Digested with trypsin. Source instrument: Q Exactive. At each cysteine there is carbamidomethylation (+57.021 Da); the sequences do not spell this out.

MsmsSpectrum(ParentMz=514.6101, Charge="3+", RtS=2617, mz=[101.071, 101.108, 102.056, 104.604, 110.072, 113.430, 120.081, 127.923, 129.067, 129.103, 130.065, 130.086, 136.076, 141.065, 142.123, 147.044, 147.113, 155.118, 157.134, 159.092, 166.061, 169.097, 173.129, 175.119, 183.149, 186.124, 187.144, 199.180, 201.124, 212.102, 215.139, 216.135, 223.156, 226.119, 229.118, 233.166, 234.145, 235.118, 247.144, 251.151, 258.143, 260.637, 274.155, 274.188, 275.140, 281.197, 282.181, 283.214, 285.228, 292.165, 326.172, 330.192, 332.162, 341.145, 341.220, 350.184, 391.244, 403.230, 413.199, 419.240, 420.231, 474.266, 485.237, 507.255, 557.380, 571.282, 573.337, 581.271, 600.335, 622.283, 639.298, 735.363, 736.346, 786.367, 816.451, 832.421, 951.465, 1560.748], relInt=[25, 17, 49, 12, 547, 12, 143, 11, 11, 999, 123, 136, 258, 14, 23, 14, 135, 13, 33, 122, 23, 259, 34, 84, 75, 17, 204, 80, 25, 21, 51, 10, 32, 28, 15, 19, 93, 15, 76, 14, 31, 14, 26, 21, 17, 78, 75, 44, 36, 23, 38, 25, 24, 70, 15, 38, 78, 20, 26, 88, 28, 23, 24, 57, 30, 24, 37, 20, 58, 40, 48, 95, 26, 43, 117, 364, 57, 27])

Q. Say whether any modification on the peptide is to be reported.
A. Nope.

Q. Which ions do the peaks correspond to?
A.
147.113 → y1 +K
234.145 → y2 +S
507.255 → y4 +SW
622.283 → y5 +D
735.363 → y6 +L
832.421 → y7 +P
292.165 → b2 +KY
573.337 → b5 +PAI
129.103 → y1-H2O
130.086 → y1-NH3
216.135 → y2-H2O
951.465 → y8-H2O
274.155 → b2-H2O
275.140 → b2-NH3
101.108 → a1
282.181 → PAI internal
326.172 → PLD internal
332.162 → YPA internal
419.240 → PAIH internal
110.072 → immonium H
136.076 → immonium Y
159.092 → immonium W

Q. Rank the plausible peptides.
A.
1) KYPAIHPLDSWSK - 99%

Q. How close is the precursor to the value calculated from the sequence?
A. The error is +3.0 ppm, given a calculated m/z of 514.6085.

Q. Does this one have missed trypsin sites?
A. 1; cleavage was missed after K1.